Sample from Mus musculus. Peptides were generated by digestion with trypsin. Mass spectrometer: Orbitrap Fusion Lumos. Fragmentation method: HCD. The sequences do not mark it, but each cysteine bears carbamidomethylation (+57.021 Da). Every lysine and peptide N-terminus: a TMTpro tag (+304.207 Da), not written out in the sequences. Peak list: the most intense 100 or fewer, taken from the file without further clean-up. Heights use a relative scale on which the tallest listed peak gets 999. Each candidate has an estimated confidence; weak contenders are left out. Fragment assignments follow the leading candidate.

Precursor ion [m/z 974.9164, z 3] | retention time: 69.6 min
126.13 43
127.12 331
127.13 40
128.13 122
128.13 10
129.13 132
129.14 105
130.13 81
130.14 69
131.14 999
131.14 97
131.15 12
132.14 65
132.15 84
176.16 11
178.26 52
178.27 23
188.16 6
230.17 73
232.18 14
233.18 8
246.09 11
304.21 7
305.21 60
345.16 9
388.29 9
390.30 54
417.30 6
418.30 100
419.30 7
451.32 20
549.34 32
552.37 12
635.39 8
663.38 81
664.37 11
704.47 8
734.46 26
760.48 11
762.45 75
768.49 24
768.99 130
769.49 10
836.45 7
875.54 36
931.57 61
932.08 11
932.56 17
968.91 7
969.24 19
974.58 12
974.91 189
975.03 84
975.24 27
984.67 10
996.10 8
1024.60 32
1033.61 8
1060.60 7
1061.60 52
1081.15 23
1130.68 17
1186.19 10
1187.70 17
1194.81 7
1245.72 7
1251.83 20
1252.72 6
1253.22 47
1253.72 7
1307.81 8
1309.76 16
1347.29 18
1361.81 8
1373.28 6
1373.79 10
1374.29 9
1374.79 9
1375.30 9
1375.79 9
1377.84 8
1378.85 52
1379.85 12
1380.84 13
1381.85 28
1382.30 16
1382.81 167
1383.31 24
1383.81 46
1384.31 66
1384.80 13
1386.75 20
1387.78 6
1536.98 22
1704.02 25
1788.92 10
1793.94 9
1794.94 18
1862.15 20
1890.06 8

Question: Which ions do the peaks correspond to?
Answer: 451.32 (y1), 552.37 (y2), 984.67 (y3), 1194.81 (y5), 1251.83 (y6), 704.47 (y7^2+), 1536.98 (y8), 768.99 (y8^2+), 1862.15 (y11), 931.57 (y11^2+), 996.10 (y12^2+), 1024.60 (y13^2+), 1081.15 (y14^2+), 1130.68 (y15^2+), 1187.70 (y16^2+), 1253.22 (y17^2+), 418.30 (b1), 549.34 (b2), 663.38 (b3), 762.45 (b4), 875.54 (b5), 932.56 (b6), 1061.60 (b7), 1386.75 (b10), 836.45 (b12^2+), 1186.19 (b16^2+), 760.48 (y8-17^2+), 390.30 (a1), 635.39 (a3), 734.46 (a4), 968.91 (parent-18^3+), 969.24 (parent-17^3+), 974.91 (parent^3+), 246.09 (int(MN)), 345.16 (int(MNV)), 305.21 (whole tag), 126.13 (reporter ion), 127.12 (reporter ion), 127.13 (reporter ion), 128.13 (reporter ion), 128.13 (reporter ion), 129.13 (reporter ion), 129.14 (reporter ion), 130.13 (reporter ion), 130.14 (reporter ion), 131.14 (reporter ion), 131.14 (reporter ion), 131.15 (reporter ion), 132.14 (reporter ion), 132.15 (reporter ion), 419.30 (b1 isotope), 769.49 (y8^2+ isotope), 932.08 (y11^2+ isotope), 975.24 (parent^3+ isotope), 1253.72 (y17^2+ isotope)

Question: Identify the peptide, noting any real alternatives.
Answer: IMNVIGEPIDERGPIKTK
Conf.: very strong
Competing matches: none close

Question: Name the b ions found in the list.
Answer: b1, b2, b3, b4, b5, b6, b7, b10, b12 and b16.